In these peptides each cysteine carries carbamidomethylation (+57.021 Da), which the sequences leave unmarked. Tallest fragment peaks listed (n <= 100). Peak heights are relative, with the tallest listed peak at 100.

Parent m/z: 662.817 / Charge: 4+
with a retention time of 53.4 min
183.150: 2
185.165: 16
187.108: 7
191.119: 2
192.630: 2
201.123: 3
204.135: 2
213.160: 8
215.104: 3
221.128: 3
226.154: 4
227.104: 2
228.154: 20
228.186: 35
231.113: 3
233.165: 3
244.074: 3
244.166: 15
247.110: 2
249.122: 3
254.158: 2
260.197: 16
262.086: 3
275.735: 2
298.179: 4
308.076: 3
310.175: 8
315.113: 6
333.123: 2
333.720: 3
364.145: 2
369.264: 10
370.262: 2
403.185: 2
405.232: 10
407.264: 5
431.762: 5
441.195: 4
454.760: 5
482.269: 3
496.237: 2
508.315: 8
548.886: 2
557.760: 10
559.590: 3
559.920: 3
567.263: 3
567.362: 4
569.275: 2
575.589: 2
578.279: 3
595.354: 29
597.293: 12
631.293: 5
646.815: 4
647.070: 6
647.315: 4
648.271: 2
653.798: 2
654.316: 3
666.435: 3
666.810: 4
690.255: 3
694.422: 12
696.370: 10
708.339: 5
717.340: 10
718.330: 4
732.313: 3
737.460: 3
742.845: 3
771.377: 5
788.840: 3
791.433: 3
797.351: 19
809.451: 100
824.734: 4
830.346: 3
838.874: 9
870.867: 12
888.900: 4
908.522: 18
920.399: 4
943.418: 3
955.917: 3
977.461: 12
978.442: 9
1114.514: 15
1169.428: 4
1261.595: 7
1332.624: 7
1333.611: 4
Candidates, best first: {"LVRPEVDVM(ox)CTAFHD(-h2o)NEETFLK": 0.40, "LVRPEVDVM(ox)CTAFHDNEE(-h2o)TFLK": 0.25, "LVRPEVDVM(ox)CTAFHDNE(-h2o)ETFLK": 0.20}
Species: Homo sapiens
Annotation (best match):
mz,ion
260.197,y2
407.264,y3
204.135,y3 2+
508.315,y4
977.461,y8
1114.514,y9
557.760,y9 2+
1261.595,y10
631.293,y10 2+
1332.624,y11
666.810,y11 2+
717.340,y12 2+
797.351,y13 2+
870.867,y14 2+
920.399,y15 2+
213.160,b2
369.264,b3
595.354,b5
298.179,b5 2+
694.422,b6
809.451,b7
405.232,b7 2+
908.522,b8
454.760,b8 2+
310.175,y5-H2O 2+
708.339,y12-H2O 2+
788.840,y13-NH3 2+
838.874,y14-CH4SO 2+
791.433,b7-H2O
185.165,a2
567.362,a5
646.815,precursor-CH4SO 4+
187.108,VD-CO internal
215.104,VD internal
221.128,TF-CO internal
227.104,PE internal
231.113,TF-H2O internal
244.074,CT-H2O internal
247.110,VM(ox) internal
249.122,TF internal
254.158,RP internal
262.086,CT internal
315.113,CTA-H2O internal
333.123,CTA internal
441.195,PEVD internal
482.269,VRPE internal
647.070,precursor-CH4SO 4+ isotope
647.315,precursor-CH4SO 4+ 2nd isotope

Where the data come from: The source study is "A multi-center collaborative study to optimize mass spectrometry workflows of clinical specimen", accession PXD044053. Organism: Homo sapiens. The peptides result from digestion with trypsin. Which fragmentation method? HCD.